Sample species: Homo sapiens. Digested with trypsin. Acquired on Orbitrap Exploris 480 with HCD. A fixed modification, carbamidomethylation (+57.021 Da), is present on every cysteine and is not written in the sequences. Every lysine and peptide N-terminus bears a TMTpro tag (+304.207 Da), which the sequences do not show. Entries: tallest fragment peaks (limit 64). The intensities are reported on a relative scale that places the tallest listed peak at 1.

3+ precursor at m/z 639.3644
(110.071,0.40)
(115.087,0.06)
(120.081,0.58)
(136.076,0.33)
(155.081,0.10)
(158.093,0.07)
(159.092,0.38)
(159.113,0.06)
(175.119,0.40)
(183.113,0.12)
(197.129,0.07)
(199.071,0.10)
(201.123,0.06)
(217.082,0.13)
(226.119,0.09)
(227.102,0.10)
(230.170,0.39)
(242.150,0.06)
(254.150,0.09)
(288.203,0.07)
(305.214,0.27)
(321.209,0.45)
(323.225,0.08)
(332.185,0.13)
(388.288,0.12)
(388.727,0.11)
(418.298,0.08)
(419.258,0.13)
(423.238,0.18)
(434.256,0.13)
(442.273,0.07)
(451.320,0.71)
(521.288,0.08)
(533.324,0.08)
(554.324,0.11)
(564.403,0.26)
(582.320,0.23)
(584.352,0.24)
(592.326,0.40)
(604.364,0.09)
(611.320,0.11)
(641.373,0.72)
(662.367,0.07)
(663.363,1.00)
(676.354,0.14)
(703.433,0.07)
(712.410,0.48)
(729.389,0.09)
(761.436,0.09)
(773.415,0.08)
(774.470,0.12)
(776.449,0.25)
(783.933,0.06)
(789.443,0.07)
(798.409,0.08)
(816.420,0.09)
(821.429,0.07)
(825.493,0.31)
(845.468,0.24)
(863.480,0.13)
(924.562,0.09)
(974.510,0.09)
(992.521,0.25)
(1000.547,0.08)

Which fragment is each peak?
175.119 → y1
584.352 → y5
641.373 → y6
712.410 → y7
825.493 → y8
924.562 → y9
434.256 → b1
521.288 → b2
592.326 → b3
663.363 → b4
776.449 → b5
863.480 → b6
992.521 → b7
158.093 → y1-NH3
845.468 → b6-H2O
974.510 → b7-H2O
226.119 → AGP internal
242.150 → LAG internal
305.214 → whole tag

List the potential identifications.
{"ESAALSEVLAGPLAQR": "99%"}